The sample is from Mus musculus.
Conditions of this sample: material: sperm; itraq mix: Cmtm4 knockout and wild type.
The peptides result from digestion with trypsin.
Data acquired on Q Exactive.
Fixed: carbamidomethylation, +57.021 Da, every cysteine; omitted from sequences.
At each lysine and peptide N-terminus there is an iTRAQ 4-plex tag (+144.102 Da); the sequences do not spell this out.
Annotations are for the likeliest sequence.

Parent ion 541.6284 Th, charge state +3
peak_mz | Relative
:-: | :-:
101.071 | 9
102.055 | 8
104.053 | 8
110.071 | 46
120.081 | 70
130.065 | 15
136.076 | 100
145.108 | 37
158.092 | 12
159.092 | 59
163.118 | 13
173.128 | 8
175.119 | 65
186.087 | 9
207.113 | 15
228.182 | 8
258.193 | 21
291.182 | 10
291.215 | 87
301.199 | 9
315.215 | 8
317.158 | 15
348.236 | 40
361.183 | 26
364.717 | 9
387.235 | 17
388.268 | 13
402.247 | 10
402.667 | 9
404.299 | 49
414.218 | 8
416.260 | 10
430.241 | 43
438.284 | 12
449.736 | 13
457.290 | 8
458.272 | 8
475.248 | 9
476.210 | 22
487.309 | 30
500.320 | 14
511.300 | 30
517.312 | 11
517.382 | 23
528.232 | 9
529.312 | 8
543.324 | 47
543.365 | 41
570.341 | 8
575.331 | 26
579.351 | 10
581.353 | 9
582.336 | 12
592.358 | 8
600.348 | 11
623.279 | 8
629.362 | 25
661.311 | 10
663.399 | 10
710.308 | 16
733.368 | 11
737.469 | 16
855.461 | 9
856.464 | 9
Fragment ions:
mz,ion
291.215,y(1) +K
348.236,y(2) +G
511.300,y(3) +Y
582.336,y(4) +A
258.193,b(1) +L
387.235,b(2) +E
500.320,b(3) +I
629.362,b(4) +E
855.461,b(6) +PE
102.055,E immonium
136.076,Y immonium
159.092,W immonium
145.108,cleaved tag
Possible sequences:
#1 LEIEPEWAYGK - 0.99
Mods: only the fixed ones
Formula: C71[13C]6H115N15[15N]2O21
Backbone bonds with an ion: 9 of 10
Protein match: Peptidyl-prolyl cis-trans isomerase FKBP3 (Fkbp3, Q62446)
Position in protein: 190-200
Order not shown by the fragments: P5-E6